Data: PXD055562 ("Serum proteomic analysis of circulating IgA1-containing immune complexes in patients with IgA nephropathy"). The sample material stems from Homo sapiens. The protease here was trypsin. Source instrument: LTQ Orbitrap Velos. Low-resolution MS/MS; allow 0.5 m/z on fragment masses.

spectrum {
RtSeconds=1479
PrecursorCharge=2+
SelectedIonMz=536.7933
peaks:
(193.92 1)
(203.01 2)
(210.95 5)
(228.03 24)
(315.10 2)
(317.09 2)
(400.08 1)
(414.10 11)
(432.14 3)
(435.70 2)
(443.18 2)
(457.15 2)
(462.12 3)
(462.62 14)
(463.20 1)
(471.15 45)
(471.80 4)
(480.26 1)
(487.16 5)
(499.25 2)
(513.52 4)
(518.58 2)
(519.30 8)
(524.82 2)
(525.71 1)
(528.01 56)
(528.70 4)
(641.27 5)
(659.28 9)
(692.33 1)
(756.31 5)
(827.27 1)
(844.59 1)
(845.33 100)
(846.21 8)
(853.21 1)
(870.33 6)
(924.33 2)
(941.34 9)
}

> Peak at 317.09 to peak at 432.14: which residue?
Gap: 115.05 | Match: aspartate (D) | Residue mass: 115.03

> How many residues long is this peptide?
9 amino acid residues.

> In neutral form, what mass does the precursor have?
Neutral mass = 2 × (m/z − 1.00728) = 1071.572 Da.

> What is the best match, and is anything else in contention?
VQWKVDNAL (prob. 0.99)

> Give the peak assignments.
ion	m/z
y2	203.01
y3	317.09
y4	432.14
y6	659.28
y7	845.33
y8++	487.16
b2	228.03
b3	414.10
b6	756.31
b7	870.33
b7++	435.70
b8	941.34
b8++	471.15
b2-NH3	210.95
b8-NH3++ or b8-H2O++	462.62
precursor-H2O++	528.01
y7 M+1	846.21

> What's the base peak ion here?
m/z 845.33 corresponds to y7, i.e. the last 7 residues (WKVDNAL), charge 1+.

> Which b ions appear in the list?
b2, b3, b6, b7 and b8.

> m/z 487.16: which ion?
The ion y8++ gives the peak at m/z 487.16; it corresponds to the last 8 residues (QWKVDNAL), charge 2+.

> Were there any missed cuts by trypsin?
missed=1; after K4.